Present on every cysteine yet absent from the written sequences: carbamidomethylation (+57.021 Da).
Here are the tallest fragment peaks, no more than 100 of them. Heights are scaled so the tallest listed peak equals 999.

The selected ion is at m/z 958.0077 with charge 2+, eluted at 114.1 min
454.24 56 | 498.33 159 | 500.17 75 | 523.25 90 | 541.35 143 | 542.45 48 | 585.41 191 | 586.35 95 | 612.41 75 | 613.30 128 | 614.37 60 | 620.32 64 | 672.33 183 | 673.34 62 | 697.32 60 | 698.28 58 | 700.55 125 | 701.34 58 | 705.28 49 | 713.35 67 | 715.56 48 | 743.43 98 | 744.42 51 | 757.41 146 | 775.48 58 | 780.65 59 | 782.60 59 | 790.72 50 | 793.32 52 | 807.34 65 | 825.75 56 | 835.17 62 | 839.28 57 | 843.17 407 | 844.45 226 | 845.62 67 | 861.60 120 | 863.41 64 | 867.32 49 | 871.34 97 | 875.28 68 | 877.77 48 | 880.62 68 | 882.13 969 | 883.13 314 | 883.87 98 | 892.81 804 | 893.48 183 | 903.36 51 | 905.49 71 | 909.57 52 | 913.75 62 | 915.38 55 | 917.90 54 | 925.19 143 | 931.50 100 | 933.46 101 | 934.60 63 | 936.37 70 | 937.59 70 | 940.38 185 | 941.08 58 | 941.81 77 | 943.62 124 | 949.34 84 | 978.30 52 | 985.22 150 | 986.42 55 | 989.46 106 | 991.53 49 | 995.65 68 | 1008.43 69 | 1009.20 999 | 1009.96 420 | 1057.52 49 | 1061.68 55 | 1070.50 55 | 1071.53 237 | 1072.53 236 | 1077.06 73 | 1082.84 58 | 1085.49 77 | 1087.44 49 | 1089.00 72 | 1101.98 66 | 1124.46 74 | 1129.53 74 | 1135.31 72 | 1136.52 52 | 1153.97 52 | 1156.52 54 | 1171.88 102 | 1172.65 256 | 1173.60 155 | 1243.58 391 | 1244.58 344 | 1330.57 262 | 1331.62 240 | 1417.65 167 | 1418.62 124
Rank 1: (-17.03)-QSSVDLSGSKVTASSPVAVL
Assignment confidence: firm, 99%
PTMs: cyclisation to pyroglutamate on the N-terminus
Formula: C82H139N21O31
Calculated mass: 1913.9946 Da
Error: +3.3 ppm
Matched intensity: 39%
Bond coverage: 10 of 19
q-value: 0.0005
Measured neutral mass: 1914.001 Da
Order not fixed by the main ion series: Q1-D5, S7-G8, S9-K10, V11-T12, P16-A18
Ions assigned: y5 (498.33), y6 (585.41), y7 (672.33), y8 (743.43), y10 (943.62), b5 (500.17), b6 (613.30), b8 (757.41), b12 (1172.65), b13 (1243.58), b14 (1330.57), b15 (1417.65), b18++ (843.17), b19++ (892.81), b7 or b15-H2O++ (700.55), y9 or b9 (844.45), b11 or y11 (1071.53), y6 iso1 (586.35), b6 iso1 (614.37), y7 iso1 (673.34), y8 iso1 (744.42), b12 iso1 (1173.60), b13 iso1 (1244.58), b14 iso1 (1331.62), b15 iso1 (1418.62)

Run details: Material from Homo sapiens was analysed. Recorded for this sample: method: Orbitrap Fusion Lumos, chymotrypsin digest, CID. Digestion of the proteins employed chymotrypsin. The fragmentation method was CID. Low-resolution MS/MS; allow 0.5 m/z on fragment masses.